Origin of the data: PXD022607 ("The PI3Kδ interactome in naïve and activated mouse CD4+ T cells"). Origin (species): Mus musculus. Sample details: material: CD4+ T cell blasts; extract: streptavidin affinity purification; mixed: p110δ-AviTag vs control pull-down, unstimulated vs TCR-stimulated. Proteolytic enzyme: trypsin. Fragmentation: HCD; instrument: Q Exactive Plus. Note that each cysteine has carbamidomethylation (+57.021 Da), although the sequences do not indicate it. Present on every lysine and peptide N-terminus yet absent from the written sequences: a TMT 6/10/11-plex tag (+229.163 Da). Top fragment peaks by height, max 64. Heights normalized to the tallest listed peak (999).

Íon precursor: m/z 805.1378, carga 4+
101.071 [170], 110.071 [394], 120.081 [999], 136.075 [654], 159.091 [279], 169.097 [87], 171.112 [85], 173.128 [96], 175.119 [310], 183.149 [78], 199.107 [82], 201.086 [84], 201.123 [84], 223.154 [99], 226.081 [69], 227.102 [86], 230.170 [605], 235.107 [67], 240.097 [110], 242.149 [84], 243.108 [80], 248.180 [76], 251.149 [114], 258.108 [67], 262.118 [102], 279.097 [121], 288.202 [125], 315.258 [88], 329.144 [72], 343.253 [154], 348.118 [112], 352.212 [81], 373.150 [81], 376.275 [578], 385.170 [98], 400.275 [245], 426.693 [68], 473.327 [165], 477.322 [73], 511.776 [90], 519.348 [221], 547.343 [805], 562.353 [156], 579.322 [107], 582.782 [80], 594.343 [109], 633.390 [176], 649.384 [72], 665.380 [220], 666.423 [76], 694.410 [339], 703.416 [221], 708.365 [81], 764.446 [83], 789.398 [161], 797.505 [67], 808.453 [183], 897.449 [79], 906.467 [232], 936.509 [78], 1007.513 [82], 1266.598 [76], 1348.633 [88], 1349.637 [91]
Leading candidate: IGFFNQQYAEQLHM[Oxidation]EETPTEYLQR
How sure: 0.90
Elemental formula: C141[13C]4H214N35[15N]O45S
Monoisotopic mass: 3216.5389 Da
Mass error: -5.2 ppm
Explained intensity: 63%
Cleavages seen: 11 of 23
Protein match: ATP-binding cassette sub-family F member 1 (Abcf1, Q6P542)
Residues: 682-705
Protein's organism: Mus musculus
Order not fixed by the main ion series: Q7-E16, P18-T19, Y21-Q23
Fragment ions: 101.07 is Q immonium; 110.07 is H immonium; 120.08 is F immonium; 136.08 is Y immonium; 171.11 is int. TP-28; 175.12 is y1; 199.11 is int. TP; 201.09 is int. AE; 223.15 is int. LH-28; 230.17 is intact tag; 235.11 is int. YA; 240.10 is int. EQ-18; 242.15 is int. QL; 243.11 is int. NQ; 251.15 is int. LH; 258.11 is int. EQ; 262.12 is int. FN; 315.26 is a1; 329.14 is int. AEQ; 343.25 is b1; 400.28 is b2; 519.35 is a3; 547.34 is b3; 579.32 is y4; 694.41 is b4; 708.37 is y5; 808.45 is b5; 906.47 is y7; 936.51 is b6; 1007.51 is y8; 1348.63 is y11-64; 1349.64 is y11-64 iso1